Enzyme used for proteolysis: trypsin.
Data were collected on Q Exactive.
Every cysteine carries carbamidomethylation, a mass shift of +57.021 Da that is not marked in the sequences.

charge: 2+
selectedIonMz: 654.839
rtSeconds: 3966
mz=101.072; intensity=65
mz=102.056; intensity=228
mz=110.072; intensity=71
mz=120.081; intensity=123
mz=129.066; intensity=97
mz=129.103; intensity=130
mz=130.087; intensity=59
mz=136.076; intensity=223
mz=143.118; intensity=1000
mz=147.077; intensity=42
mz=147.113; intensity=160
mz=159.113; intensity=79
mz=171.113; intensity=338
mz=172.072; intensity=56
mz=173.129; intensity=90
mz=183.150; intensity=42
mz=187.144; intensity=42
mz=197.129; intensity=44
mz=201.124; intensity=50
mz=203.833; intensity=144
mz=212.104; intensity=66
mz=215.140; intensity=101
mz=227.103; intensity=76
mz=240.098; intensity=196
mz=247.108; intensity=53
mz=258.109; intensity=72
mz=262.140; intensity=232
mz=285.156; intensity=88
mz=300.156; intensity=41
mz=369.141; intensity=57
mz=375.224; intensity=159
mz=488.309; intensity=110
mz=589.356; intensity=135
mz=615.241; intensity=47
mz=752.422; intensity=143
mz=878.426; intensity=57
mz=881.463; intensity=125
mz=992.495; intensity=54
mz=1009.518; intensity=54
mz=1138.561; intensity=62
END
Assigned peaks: {"y1": 147.113, "y2": 262.140, "y3": 375.224, "y4": 488.309, "y5": 589.356, "y6": 752.422, "y7": 881.463, "y8": 1009.518, "y9": 1138.561, "b2": 171.113, "b3": 300.156, "y1-H2O": 129.103, "y1-NH3": 130.087, "y8-NH3": 992.495, "a2": 143.118, "internal TL-CO": 187.144, "internal TL-H2O": 197.129, "internal TL": 215.140, "internal EQ-H2O": 240.098, "internal EQ": 258.109, "imm. Q": 101.072, "imm. E": 102.056, "imm. Y": 136.076}
Candidates, best first:
  GIEQEYTLLDK (confidence 0.99)
PTMs: none
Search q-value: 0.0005
Measured neutral mass: 1307.663 Da